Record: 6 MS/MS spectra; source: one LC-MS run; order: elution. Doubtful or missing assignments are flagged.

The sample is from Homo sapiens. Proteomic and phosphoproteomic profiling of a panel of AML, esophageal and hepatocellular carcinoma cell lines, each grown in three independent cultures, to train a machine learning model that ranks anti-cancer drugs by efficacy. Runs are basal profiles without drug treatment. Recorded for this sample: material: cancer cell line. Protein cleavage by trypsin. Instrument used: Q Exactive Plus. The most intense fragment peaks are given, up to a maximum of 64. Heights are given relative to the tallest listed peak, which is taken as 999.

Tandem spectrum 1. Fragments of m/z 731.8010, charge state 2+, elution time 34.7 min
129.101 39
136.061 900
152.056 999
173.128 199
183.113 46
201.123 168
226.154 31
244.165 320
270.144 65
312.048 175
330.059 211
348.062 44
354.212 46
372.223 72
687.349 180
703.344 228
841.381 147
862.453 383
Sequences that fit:
  VTSSMSS[Phospho]PSM[Oxidation]QPK (50%)
  VTSSMS[Phospho]SPSM[Oxidation]QPK (20%)
  VTS[Phospho]SM[Oxidation]SSPSMQPK (10%)
  VTSS[Phospho]MSSPSM[Oxidation]QPK (5%)
These differ only in where the modification sits.
Peak identities (first sequence):
  129.101 y1-H2O
  173.128 a2
  183.113 b2-H2O
  201.123 b2
  226.154 y2-H2O
  244.165 y2
  270.144 b3-H2O
  354.212 y3-H2O
  372.223 y3
  703.344 y6

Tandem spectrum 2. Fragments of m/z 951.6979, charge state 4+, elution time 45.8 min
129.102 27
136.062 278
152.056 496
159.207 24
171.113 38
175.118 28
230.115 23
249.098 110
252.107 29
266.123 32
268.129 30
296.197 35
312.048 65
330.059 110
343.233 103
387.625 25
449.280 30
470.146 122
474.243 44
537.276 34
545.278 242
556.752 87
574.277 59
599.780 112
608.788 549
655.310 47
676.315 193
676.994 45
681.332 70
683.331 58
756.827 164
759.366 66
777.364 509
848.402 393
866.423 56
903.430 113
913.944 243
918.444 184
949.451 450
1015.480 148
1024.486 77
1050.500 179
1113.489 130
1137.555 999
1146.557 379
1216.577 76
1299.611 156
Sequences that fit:
  QHSNPGHAGPFPVVSVHNTTINPTS[Phospho]PTTATMANANR (85%)
Peak identities:
  175.118 y1
  249.098 b2-NH3
  252.107 internal HN
  266.123 b2
  296.197 internal PVV
  474.243 y4
  545.278 y5
  556.752 b11-H2O(2+)
  574.277 y11(2+)
  608.788 y12-H3PO4(2+)
  676.315 y6
  756.827 y14(2+)
  777.364 y7
  848.402 y8
  866.423 b17-NH3(2+)
  949.451 y9
  1024.486 b20-NH3(2+)
  1050.500 y10
  1113.489 b11-NH3
  1137.555 b22-H2O(2+)
  1146.557 b22(2+)
  1216.577 y12-H3PO4

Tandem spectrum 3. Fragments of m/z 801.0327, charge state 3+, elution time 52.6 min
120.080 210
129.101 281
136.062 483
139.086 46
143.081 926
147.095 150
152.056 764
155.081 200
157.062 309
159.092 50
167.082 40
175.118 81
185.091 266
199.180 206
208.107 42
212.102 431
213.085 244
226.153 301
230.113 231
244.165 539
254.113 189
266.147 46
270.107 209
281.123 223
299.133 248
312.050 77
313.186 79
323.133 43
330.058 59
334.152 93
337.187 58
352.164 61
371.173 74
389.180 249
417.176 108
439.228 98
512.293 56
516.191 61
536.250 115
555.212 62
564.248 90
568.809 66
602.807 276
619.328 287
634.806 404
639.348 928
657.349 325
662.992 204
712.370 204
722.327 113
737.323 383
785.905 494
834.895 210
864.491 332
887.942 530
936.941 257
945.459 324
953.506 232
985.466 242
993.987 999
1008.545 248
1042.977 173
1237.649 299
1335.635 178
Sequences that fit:
  AASSPDGFFWTQGSPKPGTAS[Phospho]PK (95%)
Peak identities:
  120.080 imm F
  129.101 y1-H2O
  143.081 b2
  155.081 internal PG
  159.092 imm W
  167.082 internal SP-H2O
  185.091 internal SP
  212.102 b3-H2O
  213.085 internal PD
  226.153 y2-H2O
  230.113 b3
  244.165 y2
  270.107 internal PDG
  299.133 b4-H2O
  313.186 y3-H3PO4
  352.164 internal GFF
  417.176 internal PDGF
  564.248 internal PDGFF
  568.809 y12-H3PO4(2+)
  619.328 y13-H3PO4(2+)
  639.348 y7-H3PO4
  712.370 y14-H3PO4(2+)
  737.323 y7
  785.905 y15-H3PO4(2+)
  834.895 y15(2+)
  864.491 y9-H3PO4
  887.942 y17-H3PO4(2+)
  936.941 y17(2+)
  945.459 y9-NH3
  993.987 y19-H3PO4(2+)
  1008.545 y11-H3PO4
  1042.977 y19(2+)
  1237.649 y13-H3PO4
  1335.635 y13

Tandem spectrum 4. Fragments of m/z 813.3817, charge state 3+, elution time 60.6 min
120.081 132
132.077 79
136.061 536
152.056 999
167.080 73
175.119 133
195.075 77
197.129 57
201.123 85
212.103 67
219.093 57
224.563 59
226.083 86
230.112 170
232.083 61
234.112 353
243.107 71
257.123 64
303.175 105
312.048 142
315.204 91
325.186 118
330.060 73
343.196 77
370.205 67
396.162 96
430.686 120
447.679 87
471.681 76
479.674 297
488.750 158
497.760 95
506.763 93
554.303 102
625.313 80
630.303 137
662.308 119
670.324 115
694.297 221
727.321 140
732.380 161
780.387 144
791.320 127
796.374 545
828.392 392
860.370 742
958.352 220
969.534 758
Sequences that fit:
  QGAIYHGLATLLNQPS[Phospho]PM[Oxidation]M[Oxidation]QR (90%)
Peak identities:
  175.119 y1
  257.123 b3
  303.175 y2
  343.196 internal GLAT
  370.205 b4
  430.686 y7-H3PO4(2+)
  447.679 y7-CH4SO(2+)
  479.674 y7(2+)
  497.760 b10-H2O(2+)
  506.763 b10(2+)
  554.303 b11-H2O(2+)
  630.303 y5-CH4SO
  670.324 b6
  694.297 y5
  732.380 b14-NH3(2+)
  860.370 y7-H3PO4
  958.352 y7

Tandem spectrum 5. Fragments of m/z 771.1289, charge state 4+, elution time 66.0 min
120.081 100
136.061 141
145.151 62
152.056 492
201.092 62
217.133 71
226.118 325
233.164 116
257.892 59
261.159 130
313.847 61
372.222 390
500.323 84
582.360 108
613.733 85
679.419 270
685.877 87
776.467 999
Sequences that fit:
  LFAPVPFPSGSTEDVS[Phospho]PSGPQQPPPLPQK (35%)
  LFAPVPFPS[Phospho]GSTEDVSPSGPQQPPPLPQK (10%)
  LFAPVPFPSGS[Phospho]TEDVSPSGPQQPPPLPQK (10%)
These differ only in where the modification sits.
Peak identities (first sequence):
  120.081 imm F
  226.118 internal PQ
  233.164 a2
  261.159 b2
  372.222 y3
  582.360 y5
  679.419 y6
  685.877 y13(2+)
  776.467 y7

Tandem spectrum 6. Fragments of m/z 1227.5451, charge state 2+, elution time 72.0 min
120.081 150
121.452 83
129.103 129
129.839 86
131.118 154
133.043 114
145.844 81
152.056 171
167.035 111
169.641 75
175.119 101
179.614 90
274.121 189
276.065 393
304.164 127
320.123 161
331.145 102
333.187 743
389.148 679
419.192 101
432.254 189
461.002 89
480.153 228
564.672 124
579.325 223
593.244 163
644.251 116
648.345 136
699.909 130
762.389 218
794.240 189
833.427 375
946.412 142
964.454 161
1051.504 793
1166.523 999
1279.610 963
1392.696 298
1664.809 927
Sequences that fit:
  LC[Carbamidomethyl]DFGVSGQLIDSMANS[Phospho]FVGTR (99%)
Peak identities:
  120.081 imm F
  133.043 imm C(cam)
  175.119 y1
  274.121 b2
  276.065 internal C[Carbamidomethyl]D
  304.164 internal FGV
  320.123 internal DFG
  333.187 y3
  389.148 b3
  419.192 internal DFGV
  432.254 y4
  480.153 internal C[Carbamidomethyl]DFG
  579.325 y5
  593.244 b5
  648.345 y6-H3PO4
  762.389 y7-H3PO4
  833.427 y8-H3PO4
  946.412 b9-H2O
  1051.504 y10-H3PO4
  1166.523 y11-H3PO4
  1279.610 y12-H3PO4
  1392.696 y13-H3PO4
  1664.809 y16-H3PO4